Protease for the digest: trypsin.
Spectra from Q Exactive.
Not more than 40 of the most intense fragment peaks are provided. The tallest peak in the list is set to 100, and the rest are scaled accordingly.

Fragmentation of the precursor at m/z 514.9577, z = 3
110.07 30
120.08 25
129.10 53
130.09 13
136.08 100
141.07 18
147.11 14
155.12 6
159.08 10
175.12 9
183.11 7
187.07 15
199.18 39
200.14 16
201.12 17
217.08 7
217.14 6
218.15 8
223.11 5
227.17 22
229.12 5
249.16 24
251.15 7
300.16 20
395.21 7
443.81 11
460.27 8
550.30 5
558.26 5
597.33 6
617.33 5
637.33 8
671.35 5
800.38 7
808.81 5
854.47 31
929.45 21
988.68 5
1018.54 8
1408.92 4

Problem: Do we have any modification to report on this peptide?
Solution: Modifications to report: none.

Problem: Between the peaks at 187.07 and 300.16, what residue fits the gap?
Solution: Difference 113.09, in line with leucine or isoleucine (L/I) (residue mass 113.08).

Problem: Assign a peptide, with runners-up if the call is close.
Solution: ADLILYSGLHLEAK
Confidence in the match: very high, 99%

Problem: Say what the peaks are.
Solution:
136.08 → imm(Y)
129.10 → y1-H2O
199.18 → int(LI-CO)
854.47 → y8
110.07 → imm(H)
227.17 → int(LI)
300.16 → b3
201.12 → y2-NH3
200.14 → y2-H2O
187.07 → b2
147.11 → y1
130.09 → y1-NH3
159.08 → a2
460.27 → y4
218.15 → y2
251.15 → int(LH)
395.21 → int(SGLH)
597.33 → y5
229.12 → int(DL)

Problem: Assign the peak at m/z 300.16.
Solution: The peak at m/z 300.16 is assigned to b3, which represents the first 3 residues (ADL), charge 1+.

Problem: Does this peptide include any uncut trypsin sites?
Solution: There are none.

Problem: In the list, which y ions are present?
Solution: y1, y2, y4, y5 and y8.

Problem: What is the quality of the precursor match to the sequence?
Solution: Theory gives m/z 514.9557; the error is then +3.8 ppm.